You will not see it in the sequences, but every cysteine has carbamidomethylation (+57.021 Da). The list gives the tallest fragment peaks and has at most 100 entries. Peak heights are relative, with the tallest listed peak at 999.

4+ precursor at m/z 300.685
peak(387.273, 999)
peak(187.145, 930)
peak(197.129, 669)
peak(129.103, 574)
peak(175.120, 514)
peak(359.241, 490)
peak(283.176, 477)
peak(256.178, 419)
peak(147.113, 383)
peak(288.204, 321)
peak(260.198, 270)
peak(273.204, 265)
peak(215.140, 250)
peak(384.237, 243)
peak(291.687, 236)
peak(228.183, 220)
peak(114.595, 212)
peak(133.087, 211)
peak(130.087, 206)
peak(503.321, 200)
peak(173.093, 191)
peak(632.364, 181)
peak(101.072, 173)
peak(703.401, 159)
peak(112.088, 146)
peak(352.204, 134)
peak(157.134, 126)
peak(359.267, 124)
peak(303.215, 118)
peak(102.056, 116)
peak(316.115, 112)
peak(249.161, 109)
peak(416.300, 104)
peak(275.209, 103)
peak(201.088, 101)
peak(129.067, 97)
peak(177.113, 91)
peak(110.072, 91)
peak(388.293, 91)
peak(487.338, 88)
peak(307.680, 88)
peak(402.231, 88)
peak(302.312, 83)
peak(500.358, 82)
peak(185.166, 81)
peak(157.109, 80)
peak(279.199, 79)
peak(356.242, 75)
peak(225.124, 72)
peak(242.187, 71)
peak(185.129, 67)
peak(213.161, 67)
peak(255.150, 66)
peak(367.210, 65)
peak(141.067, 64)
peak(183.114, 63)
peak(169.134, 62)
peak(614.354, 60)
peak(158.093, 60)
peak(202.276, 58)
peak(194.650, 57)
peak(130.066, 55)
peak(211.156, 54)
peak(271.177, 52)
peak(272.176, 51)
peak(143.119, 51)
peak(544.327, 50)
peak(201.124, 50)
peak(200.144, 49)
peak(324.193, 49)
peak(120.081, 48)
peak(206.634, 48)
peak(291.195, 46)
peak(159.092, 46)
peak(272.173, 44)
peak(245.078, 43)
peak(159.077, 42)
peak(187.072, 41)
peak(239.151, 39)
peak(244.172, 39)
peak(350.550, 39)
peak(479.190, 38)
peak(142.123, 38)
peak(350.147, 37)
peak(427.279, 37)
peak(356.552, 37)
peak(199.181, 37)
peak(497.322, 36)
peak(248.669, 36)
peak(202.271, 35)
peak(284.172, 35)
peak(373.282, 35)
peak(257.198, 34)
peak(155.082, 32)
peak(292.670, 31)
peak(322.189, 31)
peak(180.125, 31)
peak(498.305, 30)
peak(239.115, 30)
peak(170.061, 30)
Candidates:
* RVQLAEDLKK - confident
PTMs: none
Chemical formula: C52H94N16O16
Monoisotopic mass: 1198.7034 Da
Cleavages seen: 8 of 9
Protein: Dynamin-like GTPase OPA1, mitochondrial (OPA1, A0A3Q1LJL3)
Protein positions: 1003-1012
Protein's organism: Bos taurus
Observed mass: 1198.711 Da
Order not fixed by the main ion series: R1-V2
Ion assignments:
- 129.103: y1-H2O
- 256.178: b2
- 147.113: y1
- 384.237: b3
- 228.183: a2
- 130.087: y1-NH3
- 503.321: y4
- 632.364: y5
- 101.072: immonium Q
- 703.401: y6
- 112.088: immonium R-NH3
- 352.204: y6^2
- 102.056: immonium E
- 316.115: internal AED
- 275.209: y2
- 388.293: y3
- 307.680: y5-H2O^2
- 356.242: a3
- 367.210: b3-NH3
- 614.354: y5-H2O
- 194.650: y3^2
- 239.151: b2-NH3
- 497.322: b4
- 257.198: y2-H2O

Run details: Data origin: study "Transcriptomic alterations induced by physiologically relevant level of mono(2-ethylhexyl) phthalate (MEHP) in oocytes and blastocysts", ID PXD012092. organism=Bos taurus. Proteolysis: trypsin. Tandem mass spectra were obtained on Q Exactive.